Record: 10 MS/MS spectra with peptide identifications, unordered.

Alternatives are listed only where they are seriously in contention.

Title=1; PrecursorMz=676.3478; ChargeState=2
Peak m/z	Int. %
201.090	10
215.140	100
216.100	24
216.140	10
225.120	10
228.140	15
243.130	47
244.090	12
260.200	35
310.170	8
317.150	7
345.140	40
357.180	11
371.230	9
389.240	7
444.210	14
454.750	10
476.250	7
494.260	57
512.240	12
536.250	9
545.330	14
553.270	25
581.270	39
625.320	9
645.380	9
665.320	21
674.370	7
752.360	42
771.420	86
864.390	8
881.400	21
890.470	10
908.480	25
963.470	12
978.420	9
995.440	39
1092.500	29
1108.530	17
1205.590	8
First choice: SGAEVHPEGVELK (0.99)
Mods: none; Error: +2.3 ppm; Explained intensity: 46%; Bond coverage: 10 of 12; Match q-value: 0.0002; Stretches of unproven order: S1-A3
Peak identities:
- 216.10: b3
- 260.20: y2
- 345.14: b4
- 357.18: internal GAEV
- 371.23: y3-H2O
- 389.24: y3
- 444.21: b5
- 454.75: y8++
- 512.24: internal PEGVE
- 545.33: y5
- 581.27: b6
- 625.32: internal PEGVEL
- 674.37: y6
- 771.42: y7
- 864.39: b9
- 890.47: y8-H2O
- 908.48: y8
- 963.47: b10
- 1092.50: b11
- 1205.59: b12

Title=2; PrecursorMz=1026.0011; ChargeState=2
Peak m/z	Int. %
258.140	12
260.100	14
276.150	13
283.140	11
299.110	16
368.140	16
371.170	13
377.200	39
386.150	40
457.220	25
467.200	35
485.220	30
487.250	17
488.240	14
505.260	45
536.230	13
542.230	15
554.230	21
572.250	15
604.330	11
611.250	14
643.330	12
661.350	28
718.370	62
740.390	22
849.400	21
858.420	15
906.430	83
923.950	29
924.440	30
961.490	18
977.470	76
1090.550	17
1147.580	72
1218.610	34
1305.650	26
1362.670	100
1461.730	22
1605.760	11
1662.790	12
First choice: SVW[+15.9949]GGSVGSAGLAGMGGVQTEK (0.99)
Mods: oxidation on W3; Error: +4.2 ppm; Explained intensity: 77%; Bond coverage: 17 of 21; Species: Rattus norvegicus; Stretches of unproven order: S1-W3, G5-S6, E21-K22
Peak identities:
- 258.14: y2-H2O
- 260.10: internal W[+15.9949]G
- 276.15: y2
- 371.17: b3-H2O
- 377.20: y3
- 485.22: b5-H2O
- 487.25: y4-H2O
- 488.24: y4-NH3
- 505.26: y4
- 572.25: b6-H2O
- 604.33: y5
- 643.33: y6-H2O
- 661.35: y6
- 718.37: y7
- 849.40: y8
- 906.43: y9
- 923.95: y20-H2O++
- 924.44: y20-NH3++
- 977.47: y10
- 1090.55: y11
- 1147.58: y12
- 1218.61: y13
- 1305.65: y14
- 1362.67: y15
- 1461.73: y16
- 1605.76: y18
- 1662.79: y19

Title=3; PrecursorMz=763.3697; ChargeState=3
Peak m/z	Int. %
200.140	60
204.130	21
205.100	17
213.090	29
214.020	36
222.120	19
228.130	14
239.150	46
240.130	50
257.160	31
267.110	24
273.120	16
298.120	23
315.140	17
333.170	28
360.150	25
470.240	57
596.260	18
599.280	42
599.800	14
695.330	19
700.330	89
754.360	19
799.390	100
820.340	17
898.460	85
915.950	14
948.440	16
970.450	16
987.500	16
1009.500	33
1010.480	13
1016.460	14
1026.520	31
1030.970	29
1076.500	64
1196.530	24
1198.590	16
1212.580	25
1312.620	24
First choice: KQPDFSTSGQWQVVTEHEGK (0.90)
Mods: none; Error: +0.2 ppm; Explained intensity: 58%; Bond coverage: 9 of 19; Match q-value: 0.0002; Species: Rattus norvegicus; Stretches of unproven order: K1-Q2, P3-G9, H17-K20
Peak identities:
- 239.15: b2-H2O
- 240.13: b2-NH3
- 257.16: b2
- 267.11: internal EH
- 273.12: internal SGQ
- 470.24: y4
- 599.28: y5
- 700.33: y6
- 799.39: y7
- 898.46: y8
- 948.44: b9
- 1009.50: y9-NH3
- 1016.46: y18++
- 1026.52: y9
- 1076.50: b10
- 1212.58: y10

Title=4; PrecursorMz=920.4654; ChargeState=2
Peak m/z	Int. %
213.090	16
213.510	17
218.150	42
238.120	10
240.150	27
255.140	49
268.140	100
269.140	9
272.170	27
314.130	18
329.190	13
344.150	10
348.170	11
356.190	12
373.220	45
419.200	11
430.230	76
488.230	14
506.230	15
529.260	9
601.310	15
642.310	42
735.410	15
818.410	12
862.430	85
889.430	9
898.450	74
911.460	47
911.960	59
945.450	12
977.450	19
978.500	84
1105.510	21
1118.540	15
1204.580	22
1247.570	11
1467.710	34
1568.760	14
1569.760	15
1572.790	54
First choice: [-17.0265]-QRPASLVQDTTSAETPR (0.90)
Mods: cyclisation to pyroglutamate on the N-terminus; Error: +2.2 ppm; Explained intensity: 64%; Bond coverage: 7 of 16; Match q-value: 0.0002; Species: Rattus norvegicus; Stretches of unproven order: Q1-R2, P3-L6, T10-E14, P16-R17
Peak identities:
- 240.15: a2
- 268.14: b2
- 272.17: y2
- 348.17: b3-NH3
- 356.19: y3-NH3
- 373.22: y3
- 419.20: b4-NH3
- 506.23: b5-NH3
- 642.31: y6-H2O
- 735.41: b7
- 862.43: y8
- 911.46: prec-H2O++
- 911.96: prec-NH3++
- 977.45: y9
- 978.50: b9
- 1105.51: y10
- 1204.58: y11
- 1467.71: b14
- 1568.76: b15
- 1569.76: b15 isotope
- 1572.79: y15

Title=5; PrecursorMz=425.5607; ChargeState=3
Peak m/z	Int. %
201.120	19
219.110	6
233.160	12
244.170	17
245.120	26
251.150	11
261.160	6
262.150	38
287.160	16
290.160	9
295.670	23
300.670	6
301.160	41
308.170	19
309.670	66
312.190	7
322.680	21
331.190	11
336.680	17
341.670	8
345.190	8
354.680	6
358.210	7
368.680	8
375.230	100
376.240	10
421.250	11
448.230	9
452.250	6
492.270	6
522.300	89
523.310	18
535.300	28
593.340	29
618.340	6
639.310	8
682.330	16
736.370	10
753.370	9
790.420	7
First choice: GLHLNM[+15.9949]AFISR (0.99)
Mods: oxidation on M6; Error: +0.1 ppm; Explained intensity: 55%; Bond coverage: 7 of 10; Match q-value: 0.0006; Species: Rattus norvegicus; Stretches of unproven order: G1-H3, S10-R11
Peak identities:
- 219.11: internal AF
- 245.12: y2-NH3
- 251.15: internal LH
- 261.16: internal FI
- 262.15: y2
- 290.16: b3-H2O
- 308.17: b3
- 341.67: b6++
- 358.21: y3-NH3
- 368.68: b7-NH3++
- 375.23: y3
- 421.25: b4
- 522.30: y4
- 535.30: b5
- 593.34: y5
- 682.33: b6
- 753.37: b7
- 790.42: y7-CH4SO

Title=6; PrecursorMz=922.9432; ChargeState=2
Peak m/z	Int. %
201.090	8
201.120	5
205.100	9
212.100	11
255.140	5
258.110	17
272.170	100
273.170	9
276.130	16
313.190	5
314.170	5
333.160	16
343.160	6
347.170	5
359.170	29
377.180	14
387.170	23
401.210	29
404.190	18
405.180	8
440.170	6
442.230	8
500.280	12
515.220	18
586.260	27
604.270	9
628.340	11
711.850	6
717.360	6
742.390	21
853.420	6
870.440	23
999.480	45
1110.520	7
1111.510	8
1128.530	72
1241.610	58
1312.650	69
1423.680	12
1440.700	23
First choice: EAGFQALEEQNQVEPR (0.99)
Mods: none; Error: +1.0 ppm; Explained intensity: 85%; Bond coverage: 13 of 15; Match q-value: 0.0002; Stretches of unproven order: E1-A2, P15-R16
Peak identities:
- 201.09: b2
- 258.11: b3
- 272.17: y2
- 314.17: internal ALE
- 347.17: internal FQA
- 377.18: a4
- 387.17: b4-H2O
- 401.21: y3
- 404.19: internal AGFQ
- 405.18: b4
- 442.23: internal QALE
- 500.28: y4
- 515.22: b5-H2O
- 586.26: b6-H2O
- 604.27: b6
- 628.34: y5
- 711.85: y12-H2O++
- 717.36: b7
- 742.39: y6
- 853.42: y7-NH3
- 870.44: y7
- 999.48: y8
- 1110.52: y9-H2O
- 1111.51: y9-NH3
- 1128.53: y9
- 1241.61: y10
- 1312.65: y11
- 1423.68: y12-NH3
- 1440.70: y12

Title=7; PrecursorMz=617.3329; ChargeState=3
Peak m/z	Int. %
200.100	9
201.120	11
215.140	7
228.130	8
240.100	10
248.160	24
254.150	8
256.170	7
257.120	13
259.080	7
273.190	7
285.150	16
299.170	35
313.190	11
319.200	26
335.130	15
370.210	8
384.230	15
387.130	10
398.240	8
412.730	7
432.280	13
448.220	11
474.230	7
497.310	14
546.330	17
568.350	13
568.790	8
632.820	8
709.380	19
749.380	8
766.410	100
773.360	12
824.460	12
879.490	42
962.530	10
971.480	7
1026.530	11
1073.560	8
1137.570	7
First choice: VVGQLAQQM[+15.9949]IGYNLATK (0.99)
Mods: oxidation on M9; Error: +0.1 ppm; Explained intensity: 74%; Bond coverage: 12 of 16; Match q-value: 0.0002; Species: Rattus norvegicus; Stretches of unproven order: V1-G3, T16-K17
Peak identities:
- 248.16: y2
- 256.17: b3
- 299.17: internal GQL
- 313.19: internal QLA
- 319.20: y3
- 370.21: internal GQLA
- 384.23: b4
- 398.24: internal VGQL
- 432.28: y4
- 448.22: internal IGYN
- 497.31: b5
- 546.33: y5
- 568.35: b6
- 568.79: y10-H2O++
- 632.82: y11-H2O++
- 709.38: y6
- 749.38: y7-NH3
- 766.41: y7
- 824.46: b8
- 879.49: y8
- 962.53: y9-CH4SO
- 971.48: b9
- 1026.53: y9
- 1137.57: y10-NH3

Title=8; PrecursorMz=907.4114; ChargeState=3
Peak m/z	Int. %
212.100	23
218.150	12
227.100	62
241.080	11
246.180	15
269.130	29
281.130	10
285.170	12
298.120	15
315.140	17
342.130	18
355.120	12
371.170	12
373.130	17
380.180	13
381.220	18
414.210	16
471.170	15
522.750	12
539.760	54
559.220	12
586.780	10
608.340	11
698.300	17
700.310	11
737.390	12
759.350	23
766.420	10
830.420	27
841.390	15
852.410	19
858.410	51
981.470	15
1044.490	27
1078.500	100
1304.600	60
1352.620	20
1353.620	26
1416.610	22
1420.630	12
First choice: QREPTM[+15.9949]VWQEDPEPEDENLYAK (0.99)
Mods: oxidation on M6; Error: +1.9 ppm; Explained intensity: 72%; Bond coverage: 14 of 21; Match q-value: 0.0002; Species: Rattus norvegicus; Stretches of unproven order: Q1-R2, P4-M6, E10-D11, P12-E13, N18-L19, A21-K22
Peak identities:
- 218.15: y2
- 285.17: b2
- 342.13: internal EDP
- 371.17: b6-H2O++
- 380.18: b6++
- 381.22: y3
- 414.21: b3
- 471.17: internal EDPE
- 522.75: b8++
- 539.76: y9++
- 586.78: b9++
- 608.34: y5
- 698.30: internal PEDENL
- 700.31: b11-NH3++
- 737.39: y6
- 759.35: b6
- 830.42: a7
- 841.39: b7-NH3
- 852.41: y7
- 858.41: b7
- 981.47: y8
- 1044.49: b8
- 1078.50: y9
- 1304.60: y11
- 1352.62: b11-CH4SO
- 1353.62: b11-CH4SO isotope
- 1416.61: b11

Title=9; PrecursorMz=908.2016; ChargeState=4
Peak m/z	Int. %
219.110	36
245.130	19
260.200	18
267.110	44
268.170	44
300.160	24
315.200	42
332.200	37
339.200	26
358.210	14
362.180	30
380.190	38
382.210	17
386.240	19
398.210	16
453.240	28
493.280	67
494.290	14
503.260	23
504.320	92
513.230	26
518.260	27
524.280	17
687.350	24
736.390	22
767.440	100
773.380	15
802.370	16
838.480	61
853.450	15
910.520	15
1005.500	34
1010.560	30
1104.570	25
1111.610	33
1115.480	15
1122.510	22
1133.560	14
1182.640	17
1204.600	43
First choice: HELLPSVNDVIAVGPSHFYATNDHYFSDPFLK (0.90)
Mods: none; Error: +4.0 ppm; Explained intensity: 34%; Bond coverage: 8 of 31; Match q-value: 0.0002; Species: Rattus norvegicus; Stretches of unproven order: H1-E2, P5-D9, I11-Y25, F26-D28, P29-F30, L31-K32
Peak identities:
- 260.20: y2
- 267.11: b2
- 362.18: b3-H2O
- 380.19: b3
- 493.28: b4
- 503.26: b9++
- 504.32: y4
- 513.23: internal PSVND
- 853.45: y7
- 1005.50: b9
- 1104.57: b10

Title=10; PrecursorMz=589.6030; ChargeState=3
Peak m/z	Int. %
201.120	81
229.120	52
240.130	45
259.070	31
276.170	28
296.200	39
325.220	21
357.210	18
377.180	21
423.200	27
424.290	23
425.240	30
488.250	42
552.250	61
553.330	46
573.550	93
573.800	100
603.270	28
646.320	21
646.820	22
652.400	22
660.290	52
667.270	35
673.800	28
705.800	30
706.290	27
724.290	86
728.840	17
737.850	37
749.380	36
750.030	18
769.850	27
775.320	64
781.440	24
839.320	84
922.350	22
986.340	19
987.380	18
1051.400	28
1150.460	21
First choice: VEKPVVEM[+15.9949]DGDEM[+15.9949]TR (0.99)
Mods: oxidation on M8 and oxidation on M13; Error: +0.5 ppm; Explained intensity: 65%; Bond coverage: 11 of 14; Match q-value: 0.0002; Stretches of unproven order: V1-E2, P4-V5, T14-R15
Peak identities:
- 201.12: a2
- 229.12: b2
- 276.17: y2
- 325.22: internal KPV
- 357.21: b3
- 423.20: y3
- 424.29: internal KPVV
- 425.24: internal PVVE
- 552.25: y4
- 553.33: b5
- 603.27: y5-CH4SO
- 652.40: b6
- 660.29: y6-CH4SO
- 667.27: y5
- 673.80: y12-CH4SO++
- 705.80: y12++
- 706.29: y6-H2O
- 724.29: y6
- 769.85: y13++
- 775.32: y7-CH4SO
- 781.44: b7
- 839.32: y7
- 922.35: y8-CH4SO
- 986.34: y8
- 1051.40: y9-CH4SO
- 1150.46: y10-CH4SO

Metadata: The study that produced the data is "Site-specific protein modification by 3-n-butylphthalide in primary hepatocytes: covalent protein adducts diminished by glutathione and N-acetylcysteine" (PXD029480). Sample from Rattus norvegicus. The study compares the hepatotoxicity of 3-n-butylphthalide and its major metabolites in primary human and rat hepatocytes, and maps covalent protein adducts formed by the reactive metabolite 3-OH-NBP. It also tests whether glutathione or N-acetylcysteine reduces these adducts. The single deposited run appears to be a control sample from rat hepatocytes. The digestion used trypsin. Instrument used: Q Exactive HF-X.